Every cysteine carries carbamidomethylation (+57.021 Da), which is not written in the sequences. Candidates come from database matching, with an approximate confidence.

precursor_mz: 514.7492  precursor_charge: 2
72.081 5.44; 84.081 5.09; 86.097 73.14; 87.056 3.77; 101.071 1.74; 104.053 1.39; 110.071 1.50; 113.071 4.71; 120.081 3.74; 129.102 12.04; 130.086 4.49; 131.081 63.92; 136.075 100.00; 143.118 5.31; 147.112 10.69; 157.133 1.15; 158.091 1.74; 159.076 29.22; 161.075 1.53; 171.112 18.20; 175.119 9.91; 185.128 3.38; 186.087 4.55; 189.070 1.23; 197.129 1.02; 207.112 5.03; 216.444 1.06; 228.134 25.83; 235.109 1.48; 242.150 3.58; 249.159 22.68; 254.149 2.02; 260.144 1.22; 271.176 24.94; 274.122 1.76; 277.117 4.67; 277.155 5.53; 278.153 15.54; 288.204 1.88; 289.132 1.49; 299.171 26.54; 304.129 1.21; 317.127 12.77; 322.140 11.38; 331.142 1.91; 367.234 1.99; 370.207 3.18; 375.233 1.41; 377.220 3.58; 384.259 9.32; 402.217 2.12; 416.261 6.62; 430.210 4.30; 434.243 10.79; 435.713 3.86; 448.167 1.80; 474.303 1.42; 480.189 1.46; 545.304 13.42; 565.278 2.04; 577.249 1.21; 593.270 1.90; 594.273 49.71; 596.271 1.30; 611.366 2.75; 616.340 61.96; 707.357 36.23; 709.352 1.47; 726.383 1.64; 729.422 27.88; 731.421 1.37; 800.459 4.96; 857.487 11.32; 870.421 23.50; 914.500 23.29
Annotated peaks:
  147.11 y1 +K
  278.15 y2 +M
  377.22 y3 +V
  434.24 y4 +G
  594.27 y5 +C
  707.36 y6 +L
  870.42 y7 +Y
  435.71 y7^2+
  159.08 b2 +SA
  322.14 b3 +Y
  129.10 y1-H2O
  130.09 y1-NH3
  260.14 y2-H2O
  304.13 b3-H2O
  131.08 a2
  207.11 internal-AY-CO
  235.11 internal-AY
  249.16 internal-YL-CO
  274.12 internal-LC
  277.16 internal-YL
  317.13 internal-CGV
  331.14 internal-LCG
  430.21 internal-LCGV
  448.17 internal-CGVM
  72.08 immonium V
  84.08 immonium K-NH3
  86.10 immonium L/I
  104.05 immonium M
  136.08 immonium Y
Candidates:
1. SAYLCGVMK - near certain
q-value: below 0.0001; Precursor neutral mass: 1027.484 Da
Probable co-eluting peptide: LGGAIAEQLR [z=2] - b2 171.11, y1 175.12, b3 228.13, y2 288.20, b4 299.17, y3 416.26, y4 545.30, y5 616.34, y6 729.42, y7 800.46, y8 857.49, y9 914.50

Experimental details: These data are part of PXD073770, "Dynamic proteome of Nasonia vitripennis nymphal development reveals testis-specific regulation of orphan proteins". In terms of species, the sample is from Nasonia vitripennis. enzyme=trypsin. The measurements were made on Q Exactive HF.